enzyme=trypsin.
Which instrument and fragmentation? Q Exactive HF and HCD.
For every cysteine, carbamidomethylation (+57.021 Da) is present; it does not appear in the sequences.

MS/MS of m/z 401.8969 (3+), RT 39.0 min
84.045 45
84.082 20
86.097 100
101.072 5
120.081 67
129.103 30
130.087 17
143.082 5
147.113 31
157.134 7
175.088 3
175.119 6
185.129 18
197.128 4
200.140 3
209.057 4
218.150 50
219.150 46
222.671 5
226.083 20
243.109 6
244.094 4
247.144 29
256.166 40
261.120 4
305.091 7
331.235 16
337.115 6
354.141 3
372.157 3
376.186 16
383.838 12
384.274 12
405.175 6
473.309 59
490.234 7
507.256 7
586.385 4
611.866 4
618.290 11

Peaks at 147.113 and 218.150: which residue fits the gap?
The spacing of 71.037 matches alanine (A), whose residue mass is 71.037.

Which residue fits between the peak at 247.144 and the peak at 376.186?
The separation is 129.042, consistent with glutamate (E) at residue mass 129.043.

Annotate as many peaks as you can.
147.113 → y1
218.150 → y2
331.235 → y3
473.309 → y5
247.144 → b2
376.186 → b3
490.234 → b4
618.290 → b5
129.103 → y1-H2O
130.087 → y1-NH3
200.140 → y2-H2O
219.150 → a2
143.082 → AA internal
157.134 → LA-CO internal
185.129 → LA internal
226.083 → EN-H2O internal
243.109 → NQ internal
244.094 → EN internal
256.166 → LAA internal
84.045 → E-H2O immonium
84.082 → K-NH3 immonium
86.097 → L/I immonium
101.072 → Q immonium
120.081 → F immonium

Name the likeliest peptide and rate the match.
1) FVENQLAALAK, almost certain, 99%

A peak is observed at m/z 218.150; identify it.
The signal at m/z 218.150 corresponds to y2, namely the last 2 residues (AK), charge 1+.

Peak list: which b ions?
b2, b3, b4 and b5.